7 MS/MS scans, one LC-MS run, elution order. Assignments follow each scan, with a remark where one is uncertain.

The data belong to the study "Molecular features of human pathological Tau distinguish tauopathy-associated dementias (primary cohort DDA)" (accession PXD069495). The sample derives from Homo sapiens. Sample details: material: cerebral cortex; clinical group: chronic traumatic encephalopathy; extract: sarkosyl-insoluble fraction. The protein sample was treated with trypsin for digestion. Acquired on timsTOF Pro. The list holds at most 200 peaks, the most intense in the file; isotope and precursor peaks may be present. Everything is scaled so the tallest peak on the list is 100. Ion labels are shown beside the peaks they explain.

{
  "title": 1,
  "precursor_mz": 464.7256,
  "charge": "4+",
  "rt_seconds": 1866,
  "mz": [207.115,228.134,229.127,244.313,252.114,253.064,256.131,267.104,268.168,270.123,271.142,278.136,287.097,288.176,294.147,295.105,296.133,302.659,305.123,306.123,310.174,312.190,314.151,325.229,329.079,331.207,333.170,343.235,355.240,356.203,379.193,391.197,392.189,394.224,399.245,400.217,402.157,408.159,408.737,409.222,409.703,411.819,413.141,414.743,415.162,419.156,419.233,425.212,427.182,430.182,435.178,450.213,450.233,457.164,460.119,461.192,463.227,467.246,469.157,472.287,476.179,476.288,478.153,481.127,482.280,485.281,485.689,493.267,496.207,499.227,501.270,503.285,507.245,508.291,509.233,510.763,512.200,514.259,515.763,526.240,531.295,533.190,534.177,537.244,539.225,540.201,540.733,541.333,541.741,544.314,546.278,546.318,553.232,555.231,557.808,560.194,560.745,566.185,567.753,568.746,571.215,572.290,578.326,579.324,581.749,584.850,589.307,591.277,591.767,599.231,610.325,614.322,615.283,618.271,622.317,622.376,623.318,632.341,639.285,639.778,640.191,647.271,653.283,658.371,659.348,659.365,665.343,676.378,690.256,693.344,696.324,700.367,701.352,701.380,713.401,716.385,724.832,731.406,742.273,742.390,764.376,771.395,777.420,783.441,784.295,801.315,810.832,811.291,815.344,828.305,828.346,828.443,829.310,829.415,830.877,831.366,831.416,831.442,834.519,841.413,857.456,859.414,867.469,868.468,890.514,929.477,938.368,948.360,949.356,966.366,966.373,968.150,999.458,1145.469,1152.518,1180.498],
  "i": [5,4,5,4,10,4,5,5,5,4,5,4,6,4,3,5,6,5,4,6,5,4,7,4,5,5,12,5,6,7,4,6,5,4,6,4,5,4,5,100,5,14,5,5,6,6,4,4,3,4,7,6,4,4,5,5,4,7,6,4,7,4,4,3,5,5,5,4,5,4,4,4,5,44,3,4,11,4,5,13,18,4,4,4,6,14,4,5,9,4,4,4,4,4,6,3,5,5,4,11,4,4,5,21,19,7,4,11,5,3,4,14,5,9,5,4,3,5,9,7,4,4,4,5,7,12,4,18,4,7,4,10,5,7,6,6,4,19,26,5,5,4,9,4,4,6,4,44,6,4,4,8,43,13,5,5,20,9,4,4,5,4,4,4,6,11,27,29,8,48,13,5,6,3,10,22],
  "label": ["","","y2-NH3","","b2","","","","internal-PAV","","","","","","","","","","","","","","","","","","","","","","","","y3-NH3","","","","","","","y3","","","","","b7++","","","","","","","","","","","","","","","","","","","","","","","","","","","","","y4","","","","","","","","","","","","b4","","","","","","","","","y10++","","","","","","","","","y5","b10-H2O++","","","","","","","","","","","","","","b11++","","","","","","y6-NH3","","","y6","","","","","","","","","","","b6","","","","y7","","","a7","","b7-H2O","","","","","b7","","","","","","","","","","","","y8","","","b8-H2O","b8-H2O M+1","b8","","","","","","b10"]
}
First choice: HNNC[+71.0371]MASHLTPAVYAR
ID confidence: 99%

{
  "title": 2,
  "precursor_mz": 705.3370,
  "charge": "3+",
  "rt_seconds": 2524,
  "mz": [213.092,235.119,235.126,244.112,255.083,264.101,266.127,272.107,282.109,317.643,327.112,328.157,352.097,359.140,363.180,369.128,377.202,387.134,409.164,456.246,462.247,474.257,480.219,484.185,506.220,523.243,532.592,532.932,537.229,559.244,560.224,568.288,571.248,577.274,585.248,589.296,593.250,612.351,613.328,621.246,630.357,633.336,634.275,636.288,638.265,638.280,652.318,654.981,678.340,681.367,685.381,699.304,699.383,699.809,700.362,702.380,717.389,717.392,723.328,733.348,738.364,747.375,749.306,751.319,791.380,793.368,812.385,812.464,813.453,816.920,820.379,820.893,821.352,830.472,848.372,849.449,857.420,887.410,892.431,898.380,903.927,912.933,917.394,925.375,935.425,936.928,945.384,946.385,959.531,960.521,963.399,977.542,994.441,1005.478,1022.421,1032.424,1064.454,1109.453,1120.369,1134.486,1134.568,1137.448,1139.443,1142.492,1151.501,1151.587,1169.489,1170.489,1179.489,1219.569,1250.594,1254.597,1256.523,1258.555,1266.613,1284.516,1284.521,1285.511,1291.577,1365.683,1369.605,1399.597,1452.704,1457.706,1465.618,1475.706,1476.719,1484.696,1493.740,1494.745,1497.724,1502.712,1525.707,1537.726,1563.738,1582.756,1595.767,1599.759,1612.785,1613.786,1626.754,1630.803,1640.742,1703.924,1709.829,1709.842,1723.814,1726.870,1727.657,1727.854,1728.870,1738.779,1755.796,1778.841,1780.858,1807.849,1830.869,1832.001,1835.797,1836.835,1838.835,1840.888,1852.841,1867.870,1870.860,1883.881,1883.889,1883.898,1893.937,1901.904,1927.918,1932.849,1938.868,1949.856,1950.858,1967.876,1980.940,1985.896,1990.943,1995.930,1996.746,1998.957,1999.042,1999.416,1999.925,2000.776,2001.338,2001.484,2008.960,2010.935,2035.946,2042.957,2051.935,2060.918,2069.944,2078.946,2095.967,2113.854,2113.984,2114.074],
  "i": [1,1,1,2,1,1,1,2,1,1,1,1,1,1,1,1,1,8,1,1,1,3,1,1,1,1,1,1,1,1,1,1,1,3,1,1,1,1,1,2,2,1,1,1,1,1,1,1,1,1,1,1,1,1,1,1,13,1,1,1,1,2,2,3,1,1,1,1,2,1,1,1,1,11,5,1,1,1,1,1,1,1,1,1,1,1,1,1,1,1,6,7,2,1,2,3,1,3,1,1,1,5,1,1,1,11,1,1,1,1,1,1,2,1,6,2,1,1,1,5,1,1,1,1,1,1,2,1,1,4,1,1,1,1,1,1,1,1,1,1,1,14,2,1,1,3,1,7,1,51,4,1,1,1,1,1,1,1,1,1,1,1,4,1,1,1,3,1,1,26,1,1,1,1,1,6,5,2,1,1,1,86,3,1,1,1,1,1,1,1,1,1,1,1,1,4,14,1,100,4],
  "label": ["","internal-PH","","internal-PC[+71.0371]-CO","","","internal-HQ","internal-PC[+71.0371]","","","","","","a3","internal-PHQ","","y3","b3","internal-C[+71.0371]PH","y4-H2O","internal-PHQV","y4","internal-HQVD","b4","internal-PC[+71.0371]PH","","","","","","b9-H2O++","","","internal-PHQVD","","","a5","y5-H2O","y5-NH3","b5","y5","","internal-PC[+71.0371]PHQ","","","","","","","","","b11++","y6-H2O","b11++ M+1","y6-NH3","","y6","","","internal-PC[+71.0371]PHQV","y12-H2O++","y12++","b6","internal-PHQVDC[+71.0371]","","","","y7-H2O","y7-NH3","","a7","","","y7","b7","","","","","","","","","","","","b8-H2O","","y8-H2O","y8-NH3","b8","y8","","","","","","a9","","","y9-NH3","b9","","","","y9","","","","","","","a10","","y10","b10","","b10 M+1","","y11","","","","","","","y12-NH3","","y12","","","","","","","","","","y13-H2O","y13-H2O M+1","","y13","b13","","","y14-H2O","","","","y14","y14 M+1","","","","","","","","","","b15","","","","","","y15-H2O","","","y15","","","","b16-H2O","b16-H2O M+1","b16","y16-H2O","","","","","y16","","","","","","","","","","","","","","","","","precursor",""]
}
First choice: DPC[+71.0371]PHQVDC[+71.0371]FLSRPTEK
ID confidence: 99%

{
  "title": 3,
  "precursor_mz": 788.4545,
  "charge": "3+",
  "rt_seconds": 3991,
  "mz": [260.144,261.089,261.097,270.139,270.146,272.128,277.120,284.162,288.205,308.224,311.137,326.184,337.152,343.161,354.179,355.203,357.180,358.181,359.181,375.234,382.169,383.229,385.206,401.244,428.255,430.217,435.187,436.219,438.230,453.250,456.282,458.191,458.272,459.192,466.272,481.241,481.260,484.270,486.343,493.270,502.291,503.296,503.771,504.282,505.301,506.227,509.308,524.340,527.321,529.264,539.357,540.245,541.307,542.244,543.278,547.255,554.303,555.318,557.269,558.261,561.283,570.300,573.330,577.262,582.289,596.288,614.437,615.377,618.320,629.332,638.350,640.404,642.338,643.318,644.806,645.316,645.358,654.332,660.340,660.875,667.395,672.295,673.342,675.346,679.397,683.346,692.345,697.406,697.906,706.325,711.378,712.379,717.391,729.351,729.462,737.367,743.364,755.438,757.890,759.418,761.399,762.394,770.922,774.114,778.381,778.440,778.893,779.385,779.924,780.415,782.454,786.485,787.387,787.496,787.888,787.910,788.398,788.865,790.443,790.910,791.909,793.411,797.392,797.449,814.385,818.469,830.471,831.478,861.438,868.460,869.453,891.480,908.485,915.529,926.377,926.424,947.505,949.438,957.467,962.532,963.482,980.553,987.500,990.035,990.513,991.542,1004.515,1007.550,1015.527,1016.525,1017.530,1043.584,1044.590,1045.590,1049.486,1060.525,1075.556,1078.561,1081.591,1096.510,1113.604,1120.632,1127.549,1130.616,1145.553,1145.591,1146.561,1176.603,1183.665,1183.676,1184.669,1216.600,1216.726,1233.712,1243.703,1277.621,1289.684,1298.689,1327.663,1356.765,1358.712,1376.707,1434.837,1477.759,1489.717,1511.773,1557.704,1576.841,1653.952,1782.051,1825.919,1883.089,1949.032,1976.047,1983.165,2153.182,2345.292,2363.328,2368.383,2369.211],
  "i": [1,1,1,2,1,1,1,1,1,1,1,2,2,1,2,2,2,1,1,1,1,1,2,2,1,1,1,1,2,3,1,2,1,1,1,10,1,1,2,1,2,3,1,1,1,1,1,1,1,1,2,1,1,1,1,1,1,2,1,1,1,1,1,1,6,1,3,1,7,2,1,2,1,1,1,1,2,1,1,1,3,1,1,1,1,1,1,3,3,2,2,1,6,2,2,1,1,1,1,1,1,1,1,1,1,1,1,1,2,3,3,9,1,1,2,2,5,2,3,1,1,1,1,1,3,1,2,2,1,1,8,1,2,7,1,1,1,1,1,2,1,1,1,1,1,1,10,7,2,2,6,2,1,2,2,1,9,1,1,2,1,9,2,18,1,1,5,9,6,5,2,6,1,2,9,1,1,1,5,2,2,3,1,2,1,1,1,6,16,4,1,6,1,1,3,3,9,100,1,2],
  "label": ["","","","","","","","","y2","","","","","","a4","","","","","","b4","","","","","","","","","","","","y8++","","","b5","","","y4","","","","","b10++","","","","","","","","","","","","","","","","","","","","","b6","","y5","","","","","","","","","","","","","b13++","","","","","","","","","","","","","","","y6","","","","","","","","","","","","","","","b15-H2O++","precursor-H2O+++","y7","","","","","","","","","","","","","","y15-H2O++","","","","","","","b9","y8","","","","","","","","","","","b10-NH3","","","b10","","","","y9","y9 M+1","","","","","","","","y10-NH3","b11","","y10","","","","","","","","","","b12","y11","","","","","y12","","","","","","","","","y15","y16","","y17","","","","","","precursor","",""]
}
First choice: [-17.0265]-QVGNVTKPTVIISQEGDKVVIR
ID confidence: 99%

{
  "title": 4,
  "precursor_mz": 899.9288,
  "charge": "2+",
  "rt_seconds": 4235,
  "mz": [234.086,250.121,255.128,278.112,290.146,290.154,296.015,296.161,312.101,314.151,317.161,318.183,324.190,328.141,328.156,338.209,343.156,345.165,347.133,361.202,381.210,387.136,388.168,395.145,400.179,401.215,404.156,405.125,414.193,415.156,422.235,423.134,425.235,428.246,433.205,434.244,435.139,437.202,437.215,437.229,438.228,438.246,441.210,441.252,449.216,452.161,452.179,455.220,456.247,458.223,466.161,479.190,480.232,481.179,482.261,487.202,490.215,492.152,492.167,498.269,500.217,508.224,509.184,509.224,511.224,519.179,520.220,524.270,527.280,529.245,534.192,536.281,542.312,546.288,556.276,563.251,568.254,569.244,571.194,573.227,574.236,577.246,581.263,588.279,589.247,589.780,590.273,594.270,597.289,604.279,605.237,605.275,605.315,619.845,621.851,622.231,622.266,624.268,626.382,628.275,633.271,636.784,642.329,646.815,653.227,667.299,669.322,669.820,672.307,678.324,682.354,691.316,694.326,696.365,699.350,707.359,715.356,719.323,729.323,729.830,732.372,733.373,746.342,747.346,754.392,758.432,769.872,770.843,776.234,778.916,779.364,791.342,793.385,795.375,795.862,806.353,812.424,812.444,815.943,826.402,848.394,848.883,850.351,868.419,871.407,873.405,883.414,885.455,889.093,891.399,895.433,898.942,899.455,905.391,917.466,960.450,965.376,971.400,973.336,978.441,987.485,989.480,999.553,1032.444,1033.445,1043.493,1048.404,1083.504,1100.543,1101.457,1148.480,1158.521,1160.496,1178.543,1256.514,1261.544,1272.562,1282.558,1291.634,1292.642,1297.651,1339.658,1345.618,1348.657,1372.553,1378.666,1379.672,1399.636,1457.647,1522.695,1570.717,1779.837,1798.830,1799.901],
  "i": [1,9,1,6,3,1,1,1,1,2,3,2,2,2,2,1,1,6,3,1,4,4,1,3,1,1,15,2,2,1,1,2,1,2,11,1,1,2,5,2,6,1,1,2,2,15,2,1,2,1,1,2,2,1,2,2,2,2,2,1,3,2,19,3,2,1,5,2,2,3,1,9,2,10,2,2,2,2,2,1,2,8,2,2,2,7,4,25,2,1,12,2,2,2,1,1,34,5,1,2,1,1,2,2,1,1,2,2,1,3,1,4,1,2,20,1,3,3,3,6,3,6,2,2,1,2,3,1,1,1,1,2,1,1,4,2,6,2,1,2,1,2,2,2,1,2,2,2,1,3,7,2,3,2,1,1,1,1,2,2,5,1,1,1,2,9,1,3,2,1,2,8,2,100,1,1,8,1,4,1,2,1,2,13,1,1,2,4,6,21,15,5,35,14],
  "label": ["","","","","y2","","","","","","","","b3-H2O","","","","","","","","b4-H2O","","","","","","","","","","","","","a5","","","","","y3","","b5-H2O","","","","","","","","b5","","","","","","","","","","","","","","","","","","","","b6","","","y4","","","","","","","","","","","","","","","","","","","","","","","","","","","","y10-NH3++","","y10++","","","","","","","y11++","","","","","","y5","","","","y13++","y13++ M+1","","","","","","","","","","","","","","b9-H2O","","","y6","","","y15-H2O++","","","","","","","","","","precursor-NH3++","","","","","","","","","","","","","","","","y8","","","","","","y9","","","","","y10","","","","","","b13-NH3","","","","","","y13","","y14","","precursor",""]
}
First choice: EVLGGANDGC[+71.0371]LYVFDR
ID confidence: 99%
Likely also present: NYC[+71.0371]GLPGEYWLGNDK (2+), giving b2 278.112, y4 433.205, b3 452.161, y5 546.288, b5 622.266, y7 895.433, y10 1178.543, y11 1291.634, y13 1522.695

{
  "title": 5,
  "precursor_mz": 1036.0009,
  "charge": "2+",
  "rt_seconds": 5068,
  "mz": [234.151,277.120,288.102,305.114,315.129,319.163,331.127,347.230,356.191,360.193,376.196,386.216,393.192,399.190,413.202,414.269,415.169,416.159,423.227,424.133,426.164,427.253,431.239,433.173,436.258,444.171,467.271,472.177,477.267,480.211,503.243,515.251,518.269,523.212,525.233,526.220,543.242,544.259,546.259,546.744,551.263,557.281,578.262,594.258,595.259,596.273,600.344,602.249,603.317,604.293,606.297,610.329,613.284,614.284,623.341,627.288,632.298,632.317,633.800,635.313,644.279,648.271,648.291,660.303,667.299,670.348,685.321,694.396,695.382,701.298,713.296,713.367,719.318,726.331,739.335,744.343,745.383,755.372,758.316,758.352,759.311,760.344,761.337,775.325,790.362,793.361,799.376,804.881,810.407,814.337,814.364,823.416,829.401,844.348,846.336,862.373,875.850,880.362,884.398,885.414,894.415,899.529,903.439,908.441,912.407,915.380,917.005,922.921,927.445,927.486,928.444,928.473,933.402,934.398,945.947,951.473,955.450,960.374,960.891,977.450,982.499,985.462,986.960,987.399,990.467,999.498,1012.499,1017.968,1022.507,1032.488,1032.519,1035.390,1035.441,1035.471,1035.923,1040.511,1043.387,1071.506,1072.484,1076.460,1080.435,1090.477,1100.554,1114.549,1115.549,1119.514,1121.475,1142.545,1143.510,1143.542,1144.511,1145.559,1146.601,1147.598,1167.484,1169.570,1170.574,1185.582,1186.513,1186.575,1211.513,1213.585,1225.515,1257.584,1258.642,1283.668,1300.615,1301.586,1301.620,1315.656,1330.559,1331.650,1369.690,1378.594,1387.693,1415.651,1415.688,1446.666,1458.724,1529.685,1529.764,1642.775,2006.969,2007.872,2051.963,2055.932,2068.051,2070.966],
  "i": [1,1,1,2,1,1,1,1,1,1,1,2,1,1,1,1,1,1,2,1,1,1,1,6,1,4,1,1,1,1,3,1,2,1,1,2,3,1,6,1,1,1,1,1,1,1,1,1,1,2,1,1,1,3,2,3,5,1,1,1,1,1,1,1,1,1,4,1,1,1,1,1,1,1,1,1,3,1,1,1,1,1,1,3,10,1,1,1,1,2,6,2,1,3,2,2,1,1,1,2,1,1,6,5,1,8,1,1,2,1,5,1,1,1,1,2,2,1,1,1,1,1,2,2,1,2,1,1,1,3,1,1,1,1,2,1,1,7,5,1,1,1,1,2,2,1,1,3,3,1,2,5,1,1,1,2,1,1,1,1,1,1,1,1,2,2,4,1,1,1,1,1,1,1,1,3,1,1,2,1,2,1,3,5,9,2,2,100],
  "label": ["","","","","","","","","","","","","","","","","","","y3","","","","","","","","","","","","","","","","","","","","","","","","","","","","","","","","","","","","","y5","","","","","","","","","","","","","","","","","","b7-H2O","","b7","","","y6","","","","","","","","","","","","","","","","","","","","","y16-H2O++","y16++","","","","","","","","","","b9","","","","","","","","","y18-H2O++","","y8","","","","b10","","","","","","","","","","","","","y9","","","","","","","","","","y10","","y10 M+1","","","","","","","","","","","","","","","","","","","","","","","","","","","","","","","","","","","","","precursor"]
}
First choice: VPSTETEALASNLMGM[+15.9949]FEK
ID confidence: 80%
Runners-up: VPSTETEALASNLM[+15.9949]GMFEK (confidence 10%)
Too few site-determining ions to place the modification firmly.

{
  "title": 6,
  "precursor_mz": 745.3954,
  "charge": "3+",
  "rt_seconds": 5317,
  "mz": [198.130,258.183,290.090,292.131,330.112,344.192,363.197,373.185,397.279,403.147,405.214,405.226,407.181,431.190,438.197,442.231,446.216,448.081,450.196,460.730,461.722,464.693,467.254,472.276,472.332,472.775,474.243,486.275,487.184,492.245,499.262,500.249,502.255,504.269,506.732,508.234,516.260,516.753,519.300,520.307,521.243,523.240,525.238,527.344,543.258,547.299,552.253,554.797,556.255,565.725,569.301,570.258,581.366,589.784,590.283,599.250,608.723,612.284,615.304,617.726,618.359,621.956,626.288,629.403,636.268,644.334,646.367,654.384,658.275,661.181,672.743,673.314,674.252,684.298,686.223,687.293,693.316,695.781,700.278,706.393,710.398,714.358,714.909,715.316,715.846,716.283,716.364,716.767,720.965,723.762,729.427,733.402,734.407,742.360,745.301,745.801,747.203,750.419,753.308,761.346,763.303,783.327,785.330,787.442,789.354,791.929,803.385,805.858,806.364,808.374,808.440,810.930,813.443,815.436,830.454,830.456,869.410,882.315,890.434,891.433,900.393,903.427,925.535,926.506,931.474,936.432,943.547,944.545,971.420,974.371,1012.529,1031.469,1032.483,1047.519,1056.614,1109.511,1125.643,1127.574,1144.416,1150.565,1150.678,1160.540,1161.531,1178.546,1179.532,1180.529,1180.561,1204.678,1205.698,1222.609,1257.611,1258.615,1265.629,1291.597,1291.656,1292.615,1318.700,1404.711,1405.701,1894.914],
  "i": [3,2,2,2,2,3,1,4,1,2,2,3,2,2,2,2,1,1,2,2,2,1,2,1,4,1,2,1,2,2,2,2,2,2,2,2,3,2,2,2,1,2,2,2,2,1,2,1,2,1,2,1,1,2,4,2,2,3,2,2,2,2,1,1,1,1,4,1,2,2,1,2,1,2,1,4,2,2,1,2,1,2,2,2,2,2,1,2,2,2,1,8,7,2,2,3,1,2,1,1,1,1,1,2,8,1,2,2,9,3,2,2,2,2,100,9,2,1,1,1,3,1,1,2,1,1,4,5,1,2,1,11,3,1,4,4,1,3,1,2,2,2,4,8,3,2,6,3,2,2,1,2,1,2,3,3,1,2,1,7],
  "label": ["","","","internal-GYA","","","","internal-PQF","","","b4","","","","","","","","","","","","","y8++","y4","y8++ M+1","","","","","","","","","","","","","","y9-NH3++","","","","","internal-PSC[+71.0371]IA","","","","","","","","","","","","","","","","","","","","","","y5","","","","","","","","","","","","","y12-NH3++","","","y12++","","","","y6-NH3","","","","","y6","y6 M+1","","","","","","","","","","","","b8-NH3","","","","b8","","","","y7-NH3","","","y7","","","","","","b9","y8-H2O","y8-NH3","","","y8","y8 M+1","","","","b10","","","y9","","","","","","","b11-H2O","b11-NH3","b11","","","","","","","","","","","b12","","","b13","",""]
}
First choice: LGYAGNTEPQFIIPSC[+71.0371]IAIR
ID confidence: 90%

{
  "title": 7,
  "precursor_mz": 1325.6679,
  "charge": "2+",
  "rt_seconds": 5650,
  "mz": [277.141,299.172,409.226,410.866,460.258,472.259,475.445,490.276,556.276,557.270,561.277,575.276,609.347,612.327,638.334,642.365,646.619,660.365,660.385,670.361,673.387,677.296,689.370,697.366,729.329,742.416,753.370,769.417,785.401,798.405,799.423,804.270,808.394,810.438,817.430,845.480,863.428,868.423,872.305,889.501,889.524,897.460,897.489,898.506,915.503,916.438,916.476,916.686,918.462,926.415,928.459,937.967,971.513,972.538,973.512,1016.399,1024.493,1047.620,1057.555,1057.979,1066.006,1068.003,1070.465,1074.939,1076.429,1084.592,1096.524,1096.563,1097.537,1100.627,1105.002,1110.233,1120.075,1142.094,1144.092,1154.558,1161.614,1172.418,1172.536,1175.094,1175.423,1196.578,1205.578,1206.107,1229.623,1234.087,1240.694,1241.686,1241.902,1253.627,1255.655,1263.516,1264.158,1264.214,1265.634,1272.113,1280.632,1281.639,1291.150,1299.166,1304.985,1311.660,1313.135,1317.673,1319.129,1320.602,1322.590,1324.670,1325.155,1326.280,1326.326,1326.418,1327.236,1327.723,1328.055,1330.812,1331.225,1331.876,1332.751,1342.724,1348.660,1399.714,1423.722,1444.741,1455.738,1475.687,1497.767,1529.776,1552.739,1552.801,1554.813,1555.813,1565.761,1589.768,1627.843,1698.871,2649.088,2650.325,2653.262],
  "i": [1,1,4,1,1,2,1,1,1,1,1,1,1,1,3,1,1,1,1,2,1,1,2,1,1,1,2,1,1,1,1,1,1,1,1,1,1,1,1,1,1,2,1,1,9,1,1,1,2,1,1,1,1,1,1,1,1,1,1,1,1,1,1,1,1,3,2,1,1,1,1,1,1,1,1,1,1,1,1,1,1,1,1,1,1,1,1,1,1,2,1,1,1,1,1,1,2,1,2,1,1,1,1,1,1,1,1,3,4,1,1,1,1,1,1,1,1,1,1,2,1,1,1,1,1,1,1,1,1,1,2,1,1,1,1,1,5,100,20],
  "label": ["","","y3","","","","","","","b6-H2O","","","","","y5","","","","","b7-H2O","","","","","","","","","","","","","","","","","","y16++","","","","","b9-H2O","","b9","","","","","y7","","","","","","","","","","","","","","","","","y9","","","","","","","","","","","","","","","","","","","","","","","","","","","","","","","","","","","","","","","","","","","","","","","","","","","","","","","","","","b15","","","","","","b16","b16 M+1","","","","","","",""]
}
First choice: ELGAFGLQVPSELGGVGLC[+71.0371]NTQYAR
ID confidence: 60%
Runners-up: anything else (confidence 40%)